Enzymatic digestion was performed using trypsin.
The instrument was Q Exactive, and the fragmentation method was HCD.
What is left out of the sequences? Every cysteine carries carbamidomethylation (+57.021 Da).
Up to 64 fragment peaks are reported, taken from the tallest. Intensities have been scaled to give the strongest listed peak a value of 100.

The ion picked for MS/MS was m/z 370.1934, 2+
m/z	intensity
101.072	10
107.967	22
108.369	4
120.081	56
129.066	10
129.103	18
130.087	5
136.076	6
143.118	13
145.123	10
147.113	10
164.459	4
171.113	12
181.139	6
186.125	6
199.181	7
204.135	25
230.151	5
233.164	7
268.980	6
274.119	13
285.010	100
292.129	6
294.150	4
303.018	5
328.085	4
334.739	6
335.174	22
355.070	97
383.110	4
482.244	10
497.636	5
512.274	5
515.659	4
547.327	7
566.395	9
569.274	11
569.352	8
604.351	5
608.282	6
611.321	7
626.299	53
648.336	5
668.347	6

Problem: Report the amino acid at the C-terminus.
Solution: Lysine (K).

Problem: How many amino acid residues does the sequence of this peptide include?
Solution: 7 residues in total.

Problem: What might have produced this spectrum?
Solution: IGSFMGK
Match probability: 99%

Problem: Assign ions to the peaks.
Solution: 120.08 F immonium, 129.10 y1-H2O, 130.09 y1-NH3, 143.12 a2, 147.11 y1, 171.11 b2, 186.13 y2-H2O, 204.14 y2, 230.15 a3, 274.12 internal-GSF-H2O, 292.13 internal-GSF, 335.17 y3, 482.24 y4, 569.27 y5, 608.28 y6-H2O, 626.30 y6

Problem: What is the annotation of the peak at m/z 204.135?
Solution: The peak at m/z 204.135 belongs to y2, i.e. the last 2 residues (GK), charge 1+.

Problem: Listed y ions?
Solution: y1, y2, y3, y4, y5 and y6.

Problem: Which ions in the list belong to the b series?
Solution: b2.